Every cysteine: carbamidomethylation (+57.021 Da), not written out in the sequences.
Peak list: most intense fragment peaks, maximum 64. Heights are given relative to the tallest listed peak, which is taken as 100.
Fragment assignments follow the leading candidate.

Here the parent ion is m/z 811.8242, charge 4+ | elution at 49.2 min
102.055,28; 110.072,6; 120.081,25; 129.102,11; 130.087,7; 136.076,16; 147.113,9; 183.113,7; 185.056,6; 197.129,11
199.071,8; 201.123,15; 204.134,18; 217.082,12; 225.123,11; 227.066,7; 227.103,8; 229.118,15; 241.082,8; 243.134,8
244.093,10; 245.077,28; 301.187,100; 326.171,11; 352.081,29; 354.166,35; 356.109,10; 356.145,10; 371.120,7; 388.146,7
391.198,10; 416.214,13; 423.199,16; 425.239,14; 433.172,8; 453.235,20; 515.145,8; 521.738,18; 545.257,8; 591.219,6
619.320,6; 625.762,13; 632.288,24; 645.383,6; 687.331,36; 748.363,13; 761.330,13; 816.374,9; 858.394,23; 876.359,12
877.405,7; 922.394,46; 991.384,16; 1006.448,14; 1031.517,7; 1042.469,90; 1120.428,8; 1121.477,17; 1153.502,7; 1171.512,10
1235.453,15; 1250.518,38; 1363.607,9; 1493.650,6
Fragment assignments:
147.113 y1
204.134 y2
301.187 y3
416.214 y4
545.257 y5
632.288 y6
761.330 y7
876.359 y8
991.384 y9
1120.428 y10
1235.453 y11
229.118 b2
423.199 b4
619.320 b6
748.363 b7
877.405 b8
1006.448 b9
1121.477 b10
1250.518 b11
625.762 b11^2+
1363.607 b12
129.102 y1-18
130.087 y1-17
201.123 a2
326.171 internal-PVE
388.146 internal-SGDQ
102.055 immonium E
110.072 immonium H
ID: DLGHPVEEEDELESGDQEDEDDESEDPGK isolated at M+1 (highly likely, 90%)
Modifications: none | Molecular formula: C129H191N33O65 | Explained intensity: 45% | Bond coverage: 20 of 28 | From protein: General vesicular transport factor p115 (USO1, O60763) | Residues: 929-957

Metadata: The sample derives from Homo sapiens. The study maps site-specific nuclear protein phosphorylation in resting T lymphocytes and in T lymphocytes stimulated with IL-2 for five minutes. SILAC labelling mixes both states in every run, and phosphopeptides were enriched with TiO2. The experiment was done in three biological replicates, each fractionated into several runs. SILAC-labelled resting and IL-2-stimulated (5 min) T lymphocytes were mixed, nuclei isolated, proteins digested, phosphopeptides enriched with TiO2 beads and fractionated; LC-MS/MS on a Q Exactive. Sample conditions: material: T lymphocyte nuclei; silac mix: resting vs IL-2 stimulated 5 min. The digestion used trypsin. The spectra were recorded with HCD fragmentation.